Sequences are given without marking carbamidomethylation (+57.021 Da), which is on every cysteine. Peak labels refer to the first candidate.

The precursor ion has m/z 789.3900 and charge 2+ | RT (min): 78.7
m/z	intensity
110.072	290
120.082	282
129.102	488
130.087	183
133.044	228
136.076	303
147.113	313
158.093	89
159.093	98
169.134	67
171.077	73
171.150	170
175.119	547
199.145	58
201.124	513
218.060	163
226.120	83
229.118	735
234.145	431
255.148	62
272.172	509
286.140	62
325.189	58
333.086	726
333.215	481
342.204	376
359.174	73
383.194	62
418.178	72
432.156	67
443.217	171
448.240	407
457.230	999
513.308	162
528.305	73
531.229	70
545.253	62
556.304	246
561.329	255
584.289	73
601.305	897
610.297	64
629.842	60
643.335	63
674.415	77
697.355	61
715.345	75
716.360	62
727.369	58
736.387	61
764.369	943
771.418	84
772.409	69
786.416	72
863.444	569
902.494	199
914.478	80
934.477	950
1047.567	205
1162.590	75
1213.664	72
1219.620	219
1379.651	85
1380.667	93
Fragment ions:
- 133.04: immonium C(cam)
- 136.08: immonium Y
- 158.09: y1-NH3
- 171.15: a2
- 175.12: y1
- 199.15: b2
- 286.14: GDI internal
- 333.09: CGD internal
- 359.17: b3
- 432.16: VCGD internal
- 531.23: b5
- 584.29: y6-NH3
- 601.31: y6
- 610.30: y12^2
- 715.35: b7
- 764.37: y7
- 863.44: y8
- 934.48: y9
- 1047.57: y10
- 1162.59: y11
- 1219.62: y12
- 1379.65: y13
Call: VVCGDIAVYPSGNAR
Estimated confidence: near certain
Modified residues: only the fixed ones | Molecular formula: C67H108N20O22S | Precursor error: -0.8 ppm | Bond coverage: 9 of 14 | Protein: Hydroxymethylglutaryl-CoA synthase, mitochondrial (HMGCS2, P54868) | Residues: 192-206 | Neutral mass: 1576.765 Da

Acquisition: This one is from Homo sapiens. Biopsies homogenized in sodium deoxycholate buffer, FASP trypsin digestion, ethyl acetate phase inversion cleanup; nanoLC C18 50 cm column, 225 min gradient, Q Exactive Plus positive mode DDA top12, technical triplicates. Experimental condition: material: colon mucosa biopsy (sigmoid); clinical group: healthy control; method: nanoLC C18, Q Exactive Plus, positive DDA, label-free. The peptide ions were fragmented by HCD.